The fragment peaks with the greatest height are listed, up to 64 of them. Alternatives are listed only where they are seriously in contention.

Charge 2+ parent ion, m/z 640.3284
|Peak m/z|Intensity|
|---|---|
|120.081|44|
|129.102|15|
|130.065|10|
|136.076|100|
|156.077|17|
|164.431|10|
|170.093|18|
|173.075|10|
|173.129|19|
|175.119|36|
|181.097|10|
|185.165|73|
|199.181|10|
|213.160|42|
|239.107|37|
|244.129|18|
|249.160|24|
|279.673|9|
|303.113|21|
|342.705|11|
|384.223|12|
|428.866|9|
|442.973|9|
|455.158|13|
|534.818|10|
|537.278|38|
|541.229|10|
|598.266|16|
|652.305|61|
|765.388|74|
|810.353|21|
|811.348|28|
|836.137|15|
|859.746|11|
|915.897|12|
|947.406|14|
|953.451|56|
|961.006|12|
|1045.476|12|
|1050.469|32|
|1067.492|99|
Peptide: VLNGMLDQSFR 99%
Modified residues: none; Chemical formula: C55H90N16O17S; Monoisotopic mass: 1278.6391 Da; Error: +2.5 ppm; Matched intensity: 53%; Cleavages seen: 7 of 10; Residues whose order the peaks leave open: V1-L2, Q8-F10
Fragment assignments: [(1067.492, "y9"), (765.388, "y6"), (185.165, "a2"), (652.305, "y5"), (953.451, "y8"), (120.081, "imm. F"), (213.160, "b2"), (537.278, "y4"), (175.119, "y1"), (1050.469, "y9-17"), (303.113, "int NGM"), (384.223, "b4")]

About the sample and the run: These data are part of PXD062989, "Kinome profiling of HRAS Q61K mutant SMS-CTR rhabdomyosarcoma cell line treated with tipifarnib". The sample originates from Homo sapiens. Recorded for this sample: strain: SMS-CTR; material: rhabdomyosarcoma cell line; genotype: HRAS Q61K mutant; extract: multiplexed kinase inhibitor bead enrichment. Proteolytic enzyme: trypsin. MS instrument: Q Exactive HF | fragmentation: HCD.